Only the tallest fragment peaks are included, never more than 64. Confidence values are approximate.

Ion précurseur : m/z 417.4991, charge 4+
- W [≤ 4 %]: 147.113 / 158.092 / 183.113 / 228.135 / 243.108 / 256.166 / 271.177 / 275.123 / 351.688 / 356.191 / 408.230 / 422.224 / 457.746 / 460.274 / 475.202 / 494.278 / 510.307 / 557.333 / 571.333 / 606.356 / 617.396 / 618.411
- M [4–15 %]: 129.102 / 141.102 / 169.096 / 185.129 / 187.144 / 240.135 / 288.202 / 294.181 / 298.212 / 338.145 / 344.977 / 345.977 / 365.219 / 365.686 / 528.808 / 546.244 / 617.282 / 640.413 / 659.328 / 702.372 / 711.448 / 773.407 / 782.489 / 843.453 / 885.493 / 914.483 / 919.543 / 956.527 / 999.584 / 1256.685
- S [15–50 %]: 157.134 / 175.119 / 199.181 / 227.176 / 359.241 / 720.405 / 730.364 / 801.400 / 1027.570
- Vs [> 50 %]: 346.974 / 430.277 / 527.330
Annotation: y1 = 175.12, y2 = 288.20, y3 = 359.24, y4 = 430.28, y5 = 527.33, y6 = 640.41, y7 = 711.45, y8 = 782.49, y9 = 919.54, y9++ = 460.27, y10++ = 528.81, y12 = 1256.69, b2 = 227.18, b3 = 298.21, b8 = 885.49, b9 = 956.53, b10 = 1027.57, y1-NH3 = 158.09, y2-NH3 = 271.18, y5-NH3 = 510.31, a2 = 199.18, int PA-CO = 141.10, int LA-CO = 157.13, int PA = 169.10, int LA = 185.13, int PAA = 240.14, int ALA = 256.17, int HH = 275.12, int AEH = 338.15, int AEHH = 475.20
Top hit: LLALAEHHAALPAALR
Est. probability: 99%
Not ruled out: none
Modified residues: none
Formula: C76H127N23O19
Calculated monoisotopic mass: 1665.9679 Da
Error: -0.3 ppm
Source protein: Nuclear pore complex protein Nup133 (LOC113492995, A0A7E5VE26)
Location: 973-988
Organism: Trichoplusia ni
Observed mass: 1665.967 Da
Residues the ladder does not order: A5-E6

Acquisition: The study covers Spodoptera frugiperda and Trichoplusia ni. Recorded for this sample: strain: High Five; material: cells; extract: tryptic peptides, high pH reversed-phase prefractionated; method: MaxQuant Andromeda peak list, HCD FTMS. The enzyme used for digestion was trypsin. Multiply charged fragments may be listed at their singly charged m/z, since the data were charge-deconvoluted.